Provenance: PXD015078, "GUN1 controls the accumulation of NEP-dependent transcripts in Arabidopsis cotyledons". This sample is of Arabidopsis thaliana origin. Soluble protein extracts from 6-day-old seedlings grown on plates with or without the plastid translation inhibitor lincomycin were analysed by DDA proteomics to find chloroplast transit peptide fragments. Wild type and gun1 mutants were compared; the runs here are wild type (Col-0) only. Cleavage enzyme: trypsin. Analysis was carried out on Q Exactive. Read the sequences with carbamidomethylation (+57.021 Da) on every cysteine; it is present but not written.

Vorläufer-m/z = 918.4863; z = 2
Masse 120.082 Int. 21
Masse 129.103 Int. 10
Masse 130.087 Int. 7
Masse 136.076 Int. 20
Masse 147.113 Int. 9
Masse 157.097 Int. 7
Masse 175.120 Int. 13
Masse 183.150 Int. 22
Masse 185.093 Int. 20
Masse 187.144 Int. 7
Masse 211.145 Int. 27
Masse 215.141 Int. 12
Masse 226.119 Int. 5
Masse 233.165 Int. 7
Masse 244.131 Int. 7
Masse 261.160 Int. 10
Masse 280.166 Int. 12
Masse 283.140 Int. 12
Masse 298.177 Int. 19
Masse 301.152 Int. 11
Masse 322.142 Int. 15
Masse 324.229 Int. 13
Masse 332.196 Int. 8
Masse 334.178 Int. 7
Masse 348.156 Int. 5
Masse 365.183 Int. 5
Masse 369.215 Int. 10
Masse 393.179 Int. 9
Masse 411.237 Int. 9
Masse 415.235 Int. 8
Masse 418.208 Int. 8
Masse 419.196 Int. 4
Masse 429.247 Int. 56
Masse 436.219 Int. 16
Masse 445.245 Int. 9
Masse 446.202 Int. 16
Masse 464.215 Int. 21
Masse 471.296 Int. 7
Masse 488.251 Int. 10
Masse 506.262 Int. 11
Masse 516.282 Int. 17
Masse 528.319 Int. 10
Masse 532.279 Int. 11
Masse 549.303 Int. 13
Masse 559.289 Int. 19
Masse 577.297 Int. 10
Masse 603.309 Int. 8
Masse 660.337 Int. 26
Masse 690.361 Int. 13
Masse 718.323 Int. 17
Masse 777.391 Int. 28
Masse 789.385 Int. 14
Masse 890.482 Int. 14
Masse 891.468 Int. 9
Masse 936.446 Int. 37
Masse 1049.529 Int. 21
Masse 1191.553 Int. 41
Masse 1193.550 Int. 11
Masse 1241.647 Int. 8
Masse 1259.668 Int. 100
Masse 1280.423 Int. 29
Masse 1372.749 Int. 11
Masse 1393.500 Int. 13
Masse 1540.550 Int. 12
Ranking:
  AATGYLPLIFEGSSPGAGK, probability 99%
Modified residues: none
Chemical formula: C84H130N20O26
Monoisotopic mass: 1834.9465 Da
Precursor error: +6.3 ppm
Share of listed intensity explained: 65%
Bonds covered: 13 of 18
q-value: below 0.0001
Observed mass: 1834.958 Da
Peak identities:
| m/z | ion |
|---|---|
| 147.113 | y1 |
| 332.196 | y4 |
| 429.247 | y5 |
| 516.282 | y6 |
| 603.309 | y7 |
| 660.337 | y8 |
| 789.385 | y9 |
| 936.446 | y10 |
| 1049.529 | y11 |
| 1259.668 | y13 |
| 1372.749 | y14 |
| 244.131 | b3 |
| 301.152 | b4 |
| 464.215 | b5 |
| 577.297 | b6 |
| 129.103 | y1-H2O |
| 130.087 | y1-NH3 |
| 1241.647 | y13-H2O |
| 226.119 | b3-H2O |
| 283.140 | b4-H2O |
| 446.202 | b5-H2O |
| 559.289 | b6-H2O |
| 436.219 | a5 |
| 549.303 | a6 |
| 157.097 | internal SP-CO |
| 183.150 | internal LP-CO |
| 185.093 | internal SP |
| 211.145 | internal LP |
| 233.165 | internal IF-CO |
| 261.160 | internal IF |
| 322.142 | internal TGY |
| 324.229 | internal LPL |
| 334.178 | internal GYL |
| 393.179 | internal ATGY |
| 471.296 | internal PLIF |
| 120.082 | imm(F) |
| 136.076 | imm(Y) |